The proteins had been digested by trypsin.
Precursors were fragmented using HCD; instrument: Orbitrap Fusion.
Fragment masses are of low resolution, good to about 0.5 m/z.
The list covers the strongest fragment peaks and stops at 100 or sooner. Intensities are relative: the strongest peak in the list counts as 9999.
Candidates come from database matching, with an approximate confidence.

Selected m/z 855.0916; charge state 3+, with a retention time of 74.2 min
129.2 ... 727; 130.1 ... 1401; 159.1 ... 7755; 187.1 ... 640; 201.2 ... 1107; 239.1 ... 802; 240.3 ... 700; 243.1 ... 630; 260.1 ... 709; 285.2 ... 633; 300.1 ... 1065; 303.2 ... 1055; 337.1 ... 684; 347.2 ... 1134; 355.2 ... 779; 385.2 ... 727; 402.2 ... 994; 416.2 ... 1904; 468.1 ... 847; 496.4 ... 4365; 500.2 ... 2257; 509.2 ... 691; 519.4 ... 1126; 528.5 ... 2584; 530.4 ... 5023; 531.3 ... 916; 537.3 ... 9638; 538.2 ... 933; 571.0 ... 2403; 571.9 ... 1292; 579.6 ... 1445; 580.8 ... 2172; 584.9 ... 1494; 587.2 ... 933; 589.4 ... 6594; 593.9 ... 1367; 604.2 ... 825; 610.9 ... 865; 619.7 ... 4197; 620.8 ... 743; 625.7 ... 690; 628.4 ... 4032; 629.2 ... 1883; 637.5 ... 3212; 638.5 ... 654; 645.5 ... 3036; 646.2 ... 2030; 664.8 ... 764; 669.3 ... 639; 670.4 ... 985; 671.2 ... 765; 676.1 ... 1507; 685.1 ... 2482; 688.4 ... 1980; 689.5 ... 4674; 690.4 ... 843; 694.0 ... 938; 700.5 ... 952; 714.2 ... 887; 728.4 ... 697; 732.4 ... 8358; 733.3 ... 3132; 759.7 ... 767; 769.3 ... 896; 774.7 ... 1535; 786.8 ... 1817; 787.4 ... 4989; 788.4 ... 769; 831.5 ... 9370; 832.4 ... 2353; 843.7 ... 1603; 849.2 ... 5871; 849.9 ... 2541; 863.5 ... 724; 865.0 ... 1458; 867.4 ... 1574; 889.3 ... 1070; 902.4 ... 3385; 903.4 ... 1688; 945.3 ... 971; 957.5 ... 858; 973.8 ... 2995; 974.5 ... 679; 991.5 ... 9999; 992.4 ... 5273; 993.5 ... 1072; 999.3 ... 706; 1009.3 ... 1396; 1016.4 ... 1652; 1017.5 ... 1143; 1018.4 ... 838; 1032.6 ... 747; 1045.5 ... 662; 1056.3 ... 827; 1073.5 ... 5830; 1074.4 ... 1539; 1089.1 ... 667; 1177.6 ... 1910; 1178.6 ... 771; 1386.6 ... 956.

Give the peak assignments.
{"303.2": "y2", "530.4": "y4", "645.5": "y5", "732.4": "y6", "831.5": "y7", "991.5": "y8", "496.4": "y8(2+)", "1177.6": "y9", "589.4": "y9(2+)", "689.5": "y11(2+)", "774.7": "y13(2+)", "889.3": "y15(2+)", "1032.6": "y18(2+)", "385.2": "b3", "500.2": "b4", "587.2": "b5", "688.4": "b6", "787.4": "b7", "902.4": "b8", "1016.4": "b9", "1073.5": "b10", "537.3": "b10(2+)", "593.9": "b11(2+)", "637.5": "b12(2+)", "1386.6": "b13", "694.0": "b13(2+)", "786.8": "b14(2+)", "867.4": "b15(2+)", "130.1": "y1-NH3", "285.2": "y2-H2O", "974.5": "y8-NH3", "999.3": "b9-NH3", "584.9": "b11-H2O(2+)", "1045.5": "a10", "416.2": "y3 or y7(2+)", "628.4": "b12-H2O(2+) or y5-NH3", "849.2": "prec-H2O(3+)", "159.1": "imm W", "531.3": "y4 iso1", "733.3": "y6 iso1", "788.4": "b7 iso1", "832.4": "y7 iso1", "903.4": "b8 iso1", "992.4": "y8 iso1", "1178.6": "y9 iso1"}

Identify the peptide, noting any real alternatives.
VREDSTVDNGLSLWC(cam)VSDNLRK
Chance of being right: 0.99

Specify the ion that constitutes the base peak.
The peak at m/z 991.5 is y8: the last 8 residues (CVSDNLRK), charge 1+.

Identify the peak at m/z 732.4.
The ion y6 accounts for m/z 732.4: the last 6 residues (SDNLRK), charge 1+.

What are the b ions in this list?
b3, b4, b5, b6, b7, b8, b9, b10, b11, b12, b13, b14 and b15.